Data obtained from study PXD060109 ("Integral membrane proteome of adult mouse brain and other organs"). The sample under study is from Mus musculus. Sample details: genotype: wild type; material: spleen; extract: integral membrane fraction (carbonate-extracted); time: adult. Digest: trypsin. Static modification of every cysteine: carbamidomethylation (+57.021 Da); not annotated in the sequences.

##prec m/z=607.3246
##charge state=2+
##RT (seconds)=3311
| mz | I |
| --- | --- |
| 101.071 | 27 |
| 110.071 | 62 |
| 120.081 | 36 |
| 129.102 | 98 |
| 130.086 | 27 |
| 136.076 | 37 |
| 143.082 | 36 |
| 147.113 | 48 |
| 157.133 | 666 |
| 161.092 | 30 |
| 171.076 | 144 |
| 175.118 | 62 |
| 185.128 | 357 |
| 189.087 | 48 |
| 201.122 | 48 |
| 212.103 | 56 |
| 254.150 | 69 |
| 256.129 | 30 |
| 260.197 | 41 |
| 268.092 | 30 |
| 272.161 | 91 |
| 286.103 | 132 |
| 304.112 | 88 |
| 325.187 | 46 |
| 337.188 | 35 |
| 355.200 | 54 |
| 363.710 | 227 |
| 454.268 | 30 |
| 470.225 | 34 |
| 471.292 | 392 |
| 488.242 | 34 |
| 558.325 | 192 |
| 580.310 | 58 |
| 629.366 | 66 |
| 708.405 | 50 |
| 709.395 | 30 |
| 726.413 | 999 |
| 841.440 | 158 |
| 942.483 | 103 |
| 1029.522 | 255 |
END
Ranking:
* ALSTDPASPNLK (confident, 99%)
Mods: none | Precursor error: -0.3 ppm | Share of listed intensity explained: 94% | Measured neutral mass: 1212.635 Da
Labelled peaks: 147.113 (y1 +K), 260.197 (y2 +L), 471.292 (y4 +PN), 558.325 (y5 +S), 629.366 (y6 +A), 726.413 (y7 +P), 363.710 (y7^2+), 841.440 (y8 +D), 942.483 (y9 +T), 1029.522 (y10 +S), 185.128 (b2 +AL), 272.161 (b3 +S), 488.242 (b5 +TD), 129.102 (y1-H2O), 130.086 (y1-NH3), 454.268 (y4-NH3), 708.405 (y7-H2O), 709.395 (y7-NH3), 254.150 (b3-H2O), 355.200 (b4-H2O), 470.225 (b5-H2O), 157.133 (a2), 161.092 (internal-ST-CO), 171.076 (internal-ST-H2O), 189.087 (internal-ST), 201.122 (internal-LS), 212.103 (internal-PN), 256.129 (internal-PAS), 286.103 (internal-STD-H2O), 304.112 (internal-STD), 325.187 (internal-PNL), 580.310 (internal-PASPNL)